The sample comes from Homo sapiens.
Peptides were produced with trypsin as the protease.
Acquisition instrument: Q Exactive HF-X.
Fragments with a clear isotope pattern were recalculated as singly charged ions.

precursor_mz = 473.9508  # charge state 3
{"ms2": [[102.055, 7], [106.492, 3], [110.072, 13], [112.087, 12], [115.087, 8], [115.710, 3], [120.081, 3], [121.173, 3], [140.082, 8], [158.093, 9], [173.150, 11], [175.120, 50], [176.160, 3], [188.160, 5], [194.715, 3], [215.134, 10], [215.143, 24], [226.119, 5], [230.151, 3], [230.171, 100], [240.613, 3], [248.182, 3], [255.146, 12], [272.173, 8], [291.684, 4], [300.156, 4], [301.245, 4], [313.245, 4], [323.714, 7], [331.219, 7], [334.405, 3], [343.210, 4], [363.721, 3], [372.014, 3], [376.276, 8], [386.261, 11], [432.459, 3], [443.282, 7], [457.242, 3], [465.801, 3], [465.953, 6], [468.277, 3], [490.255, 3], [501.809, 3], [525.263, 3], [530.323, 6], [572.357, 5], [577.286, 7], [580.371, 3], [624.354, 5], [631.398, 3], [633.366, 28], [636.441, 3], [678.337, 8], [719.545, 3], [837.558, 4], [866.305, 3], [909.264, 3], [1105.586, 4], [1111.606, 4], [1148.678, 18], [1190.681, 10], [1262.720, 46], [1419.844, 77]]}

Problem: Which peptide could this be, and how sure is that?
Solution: (+229.16)-MESTIK(+229.16)PR
Est. probability: 0.98
Lower-ranked matches: n/a

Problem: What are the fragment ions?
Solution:
102.055	Imm-E
112.087	Imm-R-NH3
158.093	y1-NH3+
175.120	y1+
230.171	cleaved tag
255.146	y2-NH3+
272.173	y2+
465.801	y6++
468.277	precursor-NH3+++
490.255	b2+
530.323	y7++
577.286	b3+
678.337	b4+
1148.678	b6+
1419.844	precursor+

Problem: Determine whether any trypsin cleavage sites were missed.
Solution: No site was missed.

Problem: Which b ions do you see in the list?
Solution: b2, b3, b4 and b6.

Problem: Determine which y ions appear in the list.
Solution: y1, y2, y6 and y7.

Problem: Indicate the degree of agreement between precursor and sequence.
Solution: m/z (calc) = 473.9513; error = -1.1 ppm.